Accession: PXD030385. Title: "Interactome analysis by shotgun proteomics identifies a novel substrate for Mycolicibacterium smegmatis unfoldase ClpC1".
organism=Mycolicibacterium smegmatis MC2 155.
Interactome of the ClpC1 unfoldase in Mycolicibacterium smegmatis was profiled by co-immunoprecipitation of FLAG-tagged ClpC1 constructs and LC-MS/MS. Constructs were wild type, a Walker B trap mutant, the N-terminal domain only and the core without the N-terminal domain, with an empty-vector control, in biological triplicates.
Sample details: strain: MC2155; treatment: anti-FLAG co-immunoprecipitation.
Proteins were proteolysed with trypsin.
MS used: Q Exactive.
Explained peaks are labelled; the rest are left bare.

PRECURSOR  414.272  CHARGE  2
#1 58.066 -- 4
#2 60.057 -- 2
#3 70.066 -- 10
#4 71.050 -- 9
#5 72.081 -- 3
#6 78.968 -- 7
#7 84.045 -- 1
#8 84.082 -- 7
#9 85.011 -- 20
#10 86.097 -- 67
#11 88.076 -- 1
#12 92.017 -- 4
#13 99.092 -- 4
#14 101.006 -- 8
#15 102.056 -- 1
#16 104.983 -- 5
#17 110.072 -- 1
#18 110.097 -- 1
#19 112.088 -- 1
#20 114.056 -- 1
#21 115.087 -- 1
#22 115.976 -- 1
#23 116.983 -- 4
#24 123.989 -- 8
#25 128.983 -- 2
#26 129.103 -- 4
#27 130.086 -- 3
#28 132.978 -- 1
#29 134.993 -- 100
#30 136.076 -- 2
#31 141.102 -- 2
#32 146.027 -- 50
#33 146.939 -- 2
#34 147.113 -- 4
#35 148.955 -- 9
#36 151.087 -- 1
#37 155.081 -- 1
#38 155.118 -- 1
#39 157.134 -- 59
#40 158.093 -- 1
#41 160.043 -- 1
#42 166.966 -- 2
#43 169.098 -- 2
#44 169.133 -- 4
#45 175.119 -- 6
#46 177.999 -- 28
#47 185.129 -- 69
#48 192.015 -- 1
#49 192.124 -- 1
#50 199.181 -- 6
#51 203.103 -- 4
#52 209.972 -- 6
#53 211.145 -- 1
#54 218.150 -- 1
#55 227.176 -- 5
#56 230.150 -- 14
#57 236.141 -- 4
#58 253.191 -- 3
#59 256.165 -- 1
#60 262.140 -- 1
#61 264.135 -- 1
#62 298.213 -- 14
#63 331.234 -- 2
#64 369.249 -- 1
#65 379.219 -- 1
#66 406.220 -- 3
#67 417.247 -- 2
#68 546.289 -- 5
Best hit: none found
Observed mass: 826.529 Da